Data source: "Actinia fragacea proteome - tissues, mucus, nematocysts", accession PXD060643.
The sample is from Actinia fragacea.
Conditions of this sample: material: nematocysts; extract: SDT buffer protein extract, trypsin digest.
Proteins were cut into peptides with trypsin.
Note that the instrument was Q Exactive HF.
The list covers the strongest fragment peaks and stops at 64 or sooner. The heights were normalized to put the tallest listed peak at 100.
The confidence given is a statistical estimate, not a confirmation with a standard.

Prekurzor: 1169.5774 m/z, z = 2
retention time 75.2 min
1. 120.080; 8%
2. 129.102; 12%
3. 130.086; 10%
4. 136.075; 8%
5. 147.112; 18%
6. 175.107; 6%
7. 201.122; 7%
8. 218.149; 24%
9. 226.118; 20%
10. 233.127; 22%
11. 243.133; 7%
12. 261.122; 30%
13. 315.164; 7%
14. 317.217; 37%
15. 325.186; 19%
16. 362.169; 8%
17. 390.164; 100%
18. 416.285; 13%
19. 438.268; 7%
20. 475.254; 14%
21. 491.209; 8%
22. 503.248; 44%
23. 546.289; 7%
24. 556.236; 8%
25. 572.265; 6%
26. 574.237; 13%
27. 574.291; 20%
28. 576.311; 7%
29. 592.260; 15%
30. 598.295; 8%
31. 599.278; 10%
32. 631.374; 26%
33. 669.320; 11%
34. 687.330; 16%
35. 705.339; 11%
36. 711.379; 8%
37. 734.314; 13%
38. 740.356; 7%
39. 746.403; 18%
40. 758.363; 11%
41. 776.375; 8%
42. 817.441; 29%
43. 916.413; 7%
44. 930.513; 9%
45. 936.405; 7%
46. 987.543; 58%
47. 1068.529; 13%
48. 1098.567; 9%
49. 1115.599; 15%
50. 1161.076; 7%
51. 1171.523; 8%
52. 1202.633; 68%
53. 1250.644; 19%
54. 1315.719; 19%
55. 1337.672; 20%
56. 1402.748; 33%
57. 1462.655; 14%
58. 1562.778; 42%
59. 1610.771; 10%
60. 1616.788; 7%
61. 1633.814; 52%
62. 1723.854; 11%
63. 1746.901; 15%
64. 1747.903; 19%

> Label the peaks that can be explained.
147.112 (y1 +K), 218.149 (y2 +A), 317.217 (y3 +V), 416.285 (y4 +V), 631.374 (y6 +NT), 746.403 (y7 +D), 817.441 (y8 +A), 930.513 (y9 +L), 987.543 (y10 +G), 1115.599 (y11 +Q), 1202.633 (y12 +S), 1315.719 (y13 +I), 1402.748 (y14 +S), 1562.778 (y15 +C[+57.0215]), 1633.814 (y16 +A), 1746.901 (y17 +I), 1068.529 (y20^2+ +PYE), 592.260 (b5), 705.339 (b6 +I), 776.375 (b7 +A), 936.405 (b8 +C[+57.0215]), 129.102 (y1-H2O), 130.086 (y1-NH3), 201.122 (y2-NH3), 1098.567 (y11-NH3), 1616.788 (y16-NH3), 687.330 (b6-H2O), 758.363 (b7-H2O), 175.107 (a2), 1161.076 (parent-NH3^2+), 233.127 (internal PY-CO), 243.133 (internal EI), 261.122 (internal PY), 315.164 (internal NTV), 362.169 (internal TPY), 390.164 (internal PYE), 491.209 (internal TPYE), 503.248 (internal PYEI), 734.314 (internal PYEIAC[+57.0215]), 136.075 (immonium Y), 1747.903 (y17 iso1)

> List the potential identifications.
TTPYEIAC[+57.0215]SISQGLADNTVVAK (strong)

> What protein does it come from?
threonine--tRNA ligase (LOC116290783, A0A6P8HM74, Actinia tenebrosa), residues 128 to 149.

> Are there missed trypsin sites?
It has none.

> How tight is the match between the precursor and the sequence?
m/z calculated: 1169.5834. Resulting error: -5.1 ppm.

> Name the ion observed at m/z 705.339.
m/z 705.339 is due to b6, that is, the first 6 residues (TTPYEI), charge 1+.